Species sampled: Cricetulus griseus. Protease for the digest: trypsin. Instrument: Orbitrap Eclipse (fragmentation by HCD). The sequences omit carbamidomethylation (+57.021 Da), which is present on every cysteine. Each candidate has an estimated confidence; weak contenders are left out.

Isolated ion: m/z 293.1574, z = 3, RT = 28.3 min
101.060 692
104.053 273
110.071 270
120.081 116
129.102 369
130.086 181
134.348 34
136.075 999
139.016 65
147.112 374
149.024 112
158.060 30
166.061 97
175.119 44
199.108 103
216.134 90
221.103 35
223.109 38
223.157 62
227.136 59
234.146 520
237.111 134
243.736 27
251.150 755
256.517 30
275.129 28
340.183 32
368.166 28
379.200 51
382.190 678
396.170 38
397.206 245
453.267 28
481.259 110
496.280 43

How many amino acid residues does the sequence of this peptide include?
The peptide is 7 residues long.

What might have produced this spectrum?
IHMVYSK, high, 99%

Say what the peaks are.
104.053 is imm M; 110.071 is imm H; 129.102 is y(1)-H2O; 130.086 is y(1)-NH3; 136.075 is imm Y; 147.112 is y(1); 199.108 is y(3)^2; 216.134 is y(2)-H2O; 223.157 is a(2); 234.146 is y(2); 251.150 is b(2); 379.200 is y(3)-H2O; 382.190 is b(3); 397.206 is y(3); 453.267 is a(4); 481.259 is b(4); 496.280 is y(4)

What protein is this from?
U1 small nuclear ribonucleoprotein 70 kDa (Snrnp70, G3HZY5), residues 132 to 138 (not unique: other genes encoding it, 1).

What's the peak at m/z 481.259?
The ion observed at m/z 481.259 is b(4). It represents the first 4 residues (IHMV), charge 1+.

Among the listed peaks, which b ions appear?
b2, b3 and b4.